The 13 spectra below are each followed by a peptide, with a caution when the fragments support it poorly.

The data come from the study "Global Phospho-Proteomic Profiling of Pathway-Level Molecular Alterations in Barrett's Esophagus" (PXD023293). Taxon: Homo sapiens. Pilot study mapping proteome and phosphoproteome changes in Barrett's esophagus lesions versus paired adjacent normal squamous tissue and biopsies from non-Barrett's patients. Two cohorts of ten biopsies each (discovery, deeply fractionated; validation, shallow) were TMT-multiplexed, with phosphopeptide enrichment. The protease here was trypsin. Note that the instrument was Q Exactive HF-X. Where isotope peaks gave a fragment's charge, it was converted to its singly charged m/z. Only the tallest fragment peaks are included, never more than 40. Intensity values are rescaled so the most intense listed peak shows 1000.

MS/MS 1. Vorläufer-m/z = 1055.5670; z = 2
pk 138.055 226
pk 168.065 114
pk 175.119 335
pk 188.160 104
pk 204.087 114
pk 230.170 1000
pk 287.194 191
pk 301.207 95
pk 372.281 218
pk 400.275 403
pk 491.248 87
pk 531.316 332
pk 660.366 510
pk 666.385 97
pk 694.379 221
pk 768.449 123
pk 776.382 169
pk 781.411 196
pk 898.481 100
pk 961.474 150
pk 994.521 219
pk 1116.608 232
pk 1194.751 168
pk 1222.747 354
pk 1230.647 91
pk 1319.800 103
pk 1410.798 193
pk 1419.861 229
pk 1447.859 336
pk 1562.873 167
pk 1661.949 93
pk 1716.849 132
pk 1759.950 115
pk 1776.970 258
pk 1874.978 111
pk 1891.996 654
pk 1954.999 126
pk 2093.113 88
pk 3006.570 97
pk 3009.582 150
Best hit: [+229.1629]-GLMYSVNPNK[+229.1629]VDDLS
Confidence: 0.99
Peak annotations:
y8 1116.608
y9 1230.647
b1 287.194
b2 400.275
b3 531.316
b4 694.379
b5 781.411
b7 994.521
b10 1562.873
b11 1661.949
b12 1776.970
b13 1891.996
b12-NH3 1759.950
b13-NH3 1874.978
a2 372.281
a4 666.385
int(PNK[+229.1629]VDD) 898.481
whole tag 230.170

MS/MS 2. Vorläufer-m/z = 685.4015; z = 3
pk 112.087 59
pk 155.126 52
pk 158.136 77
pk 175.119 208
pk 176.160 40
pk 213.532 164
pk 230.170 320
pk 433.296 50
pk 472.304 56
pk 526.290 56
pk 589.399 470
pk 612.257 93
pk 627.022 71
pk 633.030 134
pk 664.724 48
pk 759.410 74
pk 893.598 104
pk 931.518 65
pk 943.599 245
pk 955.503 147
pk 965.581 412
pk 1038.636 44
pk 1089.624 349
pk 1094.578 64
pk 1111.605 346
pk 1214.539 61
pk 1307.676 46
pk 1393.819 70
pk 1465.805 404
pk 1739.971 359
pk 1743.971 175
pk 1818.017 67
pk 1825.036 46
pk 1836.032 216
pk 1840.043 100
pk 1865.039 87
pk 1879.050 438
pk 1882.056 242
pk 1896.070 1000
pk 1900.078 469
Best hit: unassigned

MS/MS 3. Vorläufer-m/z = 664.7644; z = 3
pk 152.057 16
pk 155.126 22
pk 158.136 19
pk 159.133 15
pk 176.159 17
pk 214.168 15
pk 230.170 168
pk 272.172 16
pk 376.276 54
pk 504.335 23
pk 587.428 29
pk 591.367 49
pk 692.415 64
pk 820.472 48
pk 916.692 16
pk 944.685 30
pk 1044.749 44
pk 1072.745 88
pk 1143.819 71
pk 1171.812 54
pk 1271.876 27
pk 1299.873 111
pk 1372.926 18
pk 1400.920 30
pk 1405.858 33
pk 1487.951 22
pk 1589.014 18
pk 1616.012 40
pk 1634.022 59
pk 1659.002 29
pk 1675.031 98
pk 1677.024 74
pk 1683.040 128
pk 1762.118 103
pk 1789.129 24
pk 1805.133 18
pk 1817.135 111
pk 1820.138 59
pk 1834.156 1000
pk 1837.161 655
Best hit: [+229.1629]-K[+229.1629]K[+229.1629]QVQTSQK[+229.1629] as its M+1 isotope
Confidence: 0.99
Peak annotations:
y1 376.276
y2 504.335
y3 591.367
y4 692.415
y5 820.472
b1 587.428
b2 944.685
b3 1072.745
b4 1171.812
b5 1299.873
b6 1400.920
b7 1487.951
b8 1616.012
a2 916.692
a3 1044.749
a4 1143.819
a5 1271.876
a6 1372.926
whole tag 230.170

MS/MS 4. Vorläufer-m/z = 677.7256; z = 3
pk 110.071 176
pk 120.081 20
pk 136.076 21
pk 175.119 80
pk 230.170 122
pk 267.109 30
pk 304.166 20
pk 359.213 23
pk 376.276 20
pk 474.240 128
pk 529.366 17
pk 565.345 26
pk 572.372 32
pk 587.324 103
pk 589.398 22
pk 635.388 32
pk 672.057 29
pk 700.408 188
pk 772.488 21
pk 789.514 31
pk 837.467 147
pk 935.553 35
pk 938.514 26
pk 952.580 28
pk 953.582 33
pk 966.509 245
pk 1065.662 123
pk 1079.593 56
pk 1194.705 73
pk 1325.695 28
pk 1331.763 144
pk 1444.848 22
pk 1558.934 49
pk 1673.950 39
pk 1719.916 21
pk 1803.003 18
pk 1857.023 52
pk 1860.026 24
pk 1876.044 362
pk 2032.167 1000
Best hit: [+229.1629]-EDLIHEIYTVGK[+229.1629]R
Confidence: 0.99
Peak annotations:
y1 175.119
y3 589.398
y5 789.514
y6 952.580
y7 1065.662
y8 1194.705
y9 1331.763
y10 1444.848
b1 359.213
b2 474.240
b3 587.324
b4 700.408
b5 837.467
b6 966.509
b7 1079.593
y3-NH3 572.372
y5-NH3 772.488
y6-NH3 935.553
b9-H2O 1325.695
a6 938.514
prec-NH3 3+ 672.057
int(HE) 267.109
immonium H 110.071
immonium Y 136.076
whole tag 230.170
y6 13C 953.582

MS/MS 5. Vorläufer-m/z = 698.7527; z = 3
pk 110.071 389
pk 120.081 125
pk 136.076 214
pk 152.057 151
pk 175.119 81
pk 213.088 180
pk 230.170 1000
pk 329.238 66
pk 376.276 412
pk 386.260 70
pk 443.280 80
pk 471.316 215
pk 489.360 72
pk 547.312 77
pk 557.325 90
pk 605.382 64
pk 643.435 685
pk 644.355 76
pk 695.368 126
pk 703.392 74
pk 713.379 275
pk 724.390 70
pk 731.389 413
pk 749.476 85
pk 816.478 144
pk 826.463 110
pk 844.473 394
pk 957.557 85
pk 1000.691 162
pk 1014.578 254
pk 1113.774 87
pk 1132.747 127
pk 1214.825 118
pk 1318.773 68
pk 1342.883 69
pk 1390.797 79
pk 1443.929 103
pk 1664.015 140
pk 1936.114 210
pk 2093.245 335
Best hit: [+229.1629]-MSVIWDK[+229.1629]AVATGK[+229.1629] as its M+1 isotope
Confidence: 0.70
Peak annotations:
y1 376.276
y4 605.382
y7 1132.747
b3 547.312
b7 1318.773
prec 2093.245
whole tag 230.170

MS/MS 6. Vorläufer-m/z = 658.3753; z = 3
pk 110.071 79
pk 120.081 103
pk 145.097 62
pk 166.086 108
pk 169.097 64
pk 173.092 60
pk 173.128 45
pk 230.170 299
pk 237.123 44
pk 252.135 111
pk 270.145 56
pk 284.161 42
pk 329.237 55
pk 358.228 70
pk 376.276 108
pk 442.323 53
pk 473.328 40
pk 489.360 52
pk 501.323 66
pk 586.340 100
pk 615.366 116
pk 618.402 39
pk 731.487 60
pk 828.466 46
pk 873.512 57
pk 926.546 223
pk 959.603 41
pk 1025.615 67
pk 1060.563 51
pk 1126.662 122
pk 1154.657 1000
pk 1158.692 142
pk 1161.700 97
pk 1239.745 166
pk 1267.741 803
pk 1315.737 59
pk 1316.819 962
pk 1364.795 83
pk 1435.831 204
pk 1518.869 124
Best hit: [+229.1629]-HK[+229.1629]SDVEIPATVTAF
Confidence: 0.99
Peak annotations:
y1 166.086
y2 237.123
b4 926.546
b5 1025.615
b6 1154.657
b7 1267.741
b8 1364.795
b9 1435.831
b10-H2O 1518.869
a6 1126.662
a7 1239.745
int(AT-CO) 145.097
int(PA) 169.097
int(AT) 173.092
int(PAT-H2O) 252.135
int(PAT) 270.145
immonium H 110.071
immonium F 120.081
whole tag 230.170

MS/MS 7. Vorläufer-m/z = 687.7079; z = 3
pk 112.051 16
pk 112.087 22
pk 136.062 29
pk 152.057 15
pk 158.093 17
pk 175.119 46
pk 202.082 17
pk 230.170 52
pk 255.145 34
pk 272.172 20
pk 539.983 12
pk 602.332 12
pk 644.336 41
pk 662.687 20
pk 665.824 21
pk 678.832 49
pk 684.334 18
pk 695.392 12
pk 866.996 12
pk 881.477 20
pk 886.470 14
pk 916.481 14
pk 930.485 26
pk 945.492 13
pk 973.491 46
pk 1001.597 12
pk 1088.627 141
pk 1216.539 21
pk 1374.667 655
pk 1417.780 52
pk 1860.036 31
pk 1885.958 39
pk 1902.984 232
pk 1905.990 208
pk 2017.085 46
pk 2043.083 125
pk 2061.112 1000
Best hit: SNQNGK[+229.1629]DSK[+229.1629]PSSTPR
Confidence: 0.99
Peak annotations:
y1 175.119
y2 272.172
y6 644.336
y7 1001.597
y8 1088.627
y9 2+ 602.332
y13 1860.036
b2 202.082
b7 973.491
b9 1417.780
y1-NH3 158.093
y2-NH3 255.145
b13-H2O 2+ 886.470
a7 945.492
prec 2061.112
immonium R-NH3 112.087
whole tag 230.170

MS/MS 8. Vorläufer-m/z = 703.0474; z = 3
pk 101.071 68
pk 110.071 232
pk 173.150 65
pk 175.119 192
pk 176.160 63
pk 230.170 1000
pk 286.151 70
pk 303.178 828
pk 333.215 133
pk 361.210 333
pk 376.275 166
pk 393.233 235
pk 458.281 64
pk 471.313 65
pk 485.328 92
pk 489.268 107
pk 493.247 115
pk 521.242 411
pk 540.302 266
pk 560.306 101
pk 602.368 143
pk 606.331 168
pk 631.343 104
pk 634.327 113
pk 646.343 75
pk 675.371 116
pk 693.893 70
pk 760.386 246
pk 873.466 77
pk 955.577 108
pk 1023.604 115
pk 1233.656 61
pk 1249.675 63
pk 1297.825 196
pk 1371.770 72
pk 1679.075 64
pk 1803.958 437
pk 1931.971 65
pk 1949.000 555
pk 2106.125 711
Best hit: [+229.1629]-MQAAEISLEEK[+229.1629]DQR as its M+1 isotope
Confidence: 0.99
Peak annotations:
y1 175.119
y2 303.178
y8 1233.656
b1 361.210
b2 489.268
b3 560.306
b4 631.343
b5 760.386
b6 873.466
b12 1803.958
y2-NH3 286.151
a1 333.215
prec 2106.125
immonium Q 101.071
whole tag 230.170

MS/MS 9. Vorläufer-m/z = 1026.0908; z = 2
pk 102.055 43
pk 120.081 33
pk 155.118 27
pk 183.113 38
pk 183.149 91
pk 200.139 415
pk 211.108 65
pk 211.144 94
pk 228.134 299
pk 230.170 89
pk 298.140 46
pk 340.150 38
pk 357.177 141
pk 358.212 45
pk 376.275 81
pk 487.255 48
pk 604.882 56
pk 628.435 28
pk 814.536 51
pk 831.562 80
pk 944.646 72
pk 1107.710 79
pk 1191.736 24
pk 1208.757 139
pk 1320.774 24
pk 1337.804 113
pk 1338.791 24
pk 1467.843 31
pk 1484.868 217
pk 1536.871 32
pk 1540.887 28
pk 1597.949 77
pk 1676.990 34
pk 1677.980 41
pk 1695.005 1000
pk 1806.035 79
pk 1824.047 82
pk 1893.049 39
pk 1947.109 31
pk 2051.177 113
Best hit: NLEPLFETYLSVLRK[+229.1629]
Confidence: 0.99
Peak annotations:
y1 376.275
y5 831.562
y6 944.646
y7 1107.710
y8 1208.757
y8 2+ 604.882
y9 1337.804
y10 1484.868
y11 1597.949
y12 1695.005
y13 1824.047
b2 228.134
b3 357.177
y3-NH3 628.435
y5-NH3 814.536
y8-NH3 1191.736
y9-NH3 1320.774
y10-NH3 1467.843
y12-H2O 1676.990
y12-NH3 1677.980
y13-H2O 1806.035
b2-NH3 211.108
b3-NH3 340.150
a2 200.139
prec 2051.177
int(PL-CO) 183.149
int(PL) 211.144
int(PLF) 358.212
int(EPLF) 487.255
immonium E 102.055
immonium F 120.081
whole tag 230.170

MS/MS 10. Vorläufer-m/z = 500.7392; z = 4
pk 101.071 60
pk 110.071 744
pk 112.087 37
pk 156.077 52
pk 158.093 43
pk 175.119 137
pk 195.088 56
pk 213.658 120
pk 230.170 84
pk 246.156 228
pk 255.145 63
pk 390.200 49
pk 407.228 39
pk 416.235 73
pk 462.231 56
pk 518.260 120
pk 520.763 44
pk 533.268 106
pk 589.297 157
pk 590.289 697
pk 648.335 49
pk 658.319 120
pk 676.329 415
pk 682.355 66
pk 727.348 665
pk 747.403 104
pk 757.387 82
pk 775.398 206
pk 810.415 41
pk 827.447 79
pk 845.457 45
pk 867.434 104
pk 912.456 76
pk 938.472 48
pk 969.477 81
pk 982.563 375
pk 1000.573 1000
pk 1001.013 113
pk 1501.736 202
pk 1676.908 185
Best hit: [+229.1629]-MPSHQGAEQQQQQHH
Confidence: 0.65
Peak annotations:
y1 156.077
b4 682.355
b5 810.415
b6 867.434
b7 938.472
immonium Q 101.071
immonium H 110.071
whole tag 230.170

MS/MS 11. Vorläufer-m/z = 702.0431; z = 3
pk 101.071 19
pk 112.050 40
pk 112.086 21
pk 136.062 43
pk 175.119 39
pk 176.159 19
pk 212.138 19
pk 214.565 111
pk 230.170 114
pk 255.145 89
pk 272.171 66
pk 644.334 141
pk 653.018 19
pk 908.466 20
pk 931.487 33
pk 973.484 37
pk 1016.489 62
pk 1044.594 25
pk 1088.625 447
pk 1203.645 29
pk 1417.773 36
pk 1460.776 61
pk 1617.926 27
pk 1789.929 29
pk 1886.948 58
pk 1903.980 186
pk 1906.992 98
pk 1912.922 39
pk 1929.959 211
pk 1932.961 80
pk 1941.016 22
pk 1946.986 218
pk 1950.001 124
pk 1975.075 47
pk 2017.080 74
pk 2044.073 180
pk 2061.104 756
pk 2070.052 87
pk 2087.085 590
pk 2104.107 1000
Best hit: no peptide assigned

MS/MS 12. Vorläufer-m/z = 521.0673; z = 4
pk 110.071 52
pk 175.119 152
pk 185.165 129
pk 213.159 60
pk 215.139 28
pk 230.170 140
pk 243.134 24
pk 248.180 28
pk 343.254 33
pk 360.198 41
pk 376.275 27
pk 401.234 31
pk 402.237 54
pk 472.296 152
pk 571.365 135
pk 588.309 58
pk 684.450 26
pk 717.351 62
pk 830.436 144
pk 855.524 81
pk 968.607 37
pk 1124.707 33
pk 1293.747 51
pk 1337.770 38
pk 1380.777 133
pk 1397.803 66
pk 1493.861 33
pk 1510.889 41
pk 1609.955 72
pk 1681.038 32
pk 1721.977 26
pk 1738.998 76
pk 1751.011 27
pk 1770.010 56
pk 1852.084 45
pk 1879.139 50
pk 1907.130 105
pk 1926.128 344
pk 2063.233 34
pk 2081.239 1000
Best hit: [+229.1629]-LEVISGERLPK[+229.1629]PER
Confidence: 0.99
Peak annotations:
y1 175.119
y5 855.524
y6 968.607
y7 1124.707
y10 1397.803
y11 1510.889
y12 1609.955
y13 1738.998
b1 343.254
b2 472.296
b3 571.365
b4 684.450
b11 1681.038
b13 1907.130
y9-NH3 1293.747
y10-NH3 1380.777
y11-NH3 1493.861
y13-NH3 1721.977
a13 1879.139
prec 2081.239
whole tag 230.170

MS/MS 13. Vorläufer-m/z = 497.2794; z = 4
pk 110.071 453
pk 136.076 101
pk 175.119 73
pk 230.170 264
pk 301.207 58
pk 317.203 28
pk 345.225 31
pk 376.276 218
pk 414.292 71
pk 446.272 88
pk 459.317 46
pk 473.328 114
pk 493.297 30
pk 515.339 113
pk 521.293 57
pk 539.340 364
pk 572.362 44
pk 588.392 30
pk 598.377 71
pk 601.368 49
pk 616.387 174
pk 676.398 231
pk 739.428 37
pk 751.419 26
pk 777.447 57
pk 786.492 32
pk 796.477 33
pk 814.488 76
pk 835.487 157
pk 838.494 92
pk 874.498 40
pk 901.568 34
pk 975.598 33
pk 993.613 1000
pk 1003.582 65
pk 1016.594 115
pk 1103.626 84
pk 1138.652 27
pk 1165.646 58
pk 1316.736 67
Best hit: [+229.1629]-QWK[+229.1629]N[+0.9840]SVNSHTIGR
Confidence: 0.75
Peak annotations:
y1 175.119
y3 345.225
y4 446.272
b3 901.568
b4 1016.594
b5 1103.626
b7 1316.736
immonium H 110.071
whole tag 230.170